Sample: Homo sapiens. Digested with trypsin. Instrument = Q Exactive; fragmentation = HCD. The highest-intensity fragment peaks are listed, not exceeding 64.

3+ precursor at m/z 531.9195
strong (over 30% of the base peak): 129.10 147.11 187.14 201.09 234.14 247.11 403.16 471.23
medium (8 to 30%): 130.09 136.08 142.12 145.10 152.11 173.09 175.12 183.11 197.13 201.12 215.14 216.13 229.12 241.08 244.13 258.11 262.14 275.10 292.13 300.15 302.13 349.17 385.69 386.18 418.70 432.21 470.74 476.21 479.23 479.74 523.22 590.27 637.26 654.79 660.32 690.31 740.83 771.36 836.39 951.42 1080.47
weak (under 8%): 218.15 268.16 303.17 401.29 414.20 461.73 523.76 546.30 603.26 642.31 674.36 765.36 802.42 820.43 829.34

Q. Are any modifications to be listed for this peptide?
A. Yes, as follows: deamidation on N7, carbamidomethylation on C10 and deamidation on N12.

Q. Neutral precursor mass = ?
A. 1592.737 Da = 3 × (m/z − 1.00728).

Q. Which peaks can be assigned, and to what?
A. {"147.11": "y1", "234.14": "y2", "349.17": "y3", "637.26": "y5", "765.36": "y6", "836.39": "y7", "418.70": "y7++", "951.42": "y8", "476.21": "y8++", "590.27": "y10++", "654.79": "y11++", "690.31": "y12++", "740.83": "y13++", "215.14": "b2", "129.10": "y1-H2O", "130.09": "y1-NH3", "216.13": "y2-H2O", "197.13": "b2-H2O", "268.16": "b3-H2O", "470.74": "b9-NH3++", "187.14": "a2", "145.10": "internal TA-CO", "173.09": "internal TA", "201.09": "internal AE", "201.12": "internal EV-CO", "229.12": "internal EV", "300.15": "internal AEV", "302.13": "internal TAE"}

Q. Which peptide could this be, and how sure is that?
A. LTAEVEN[+0.9840]AKC[+57.0215]QN[+0.9840]SK (prob. 99%)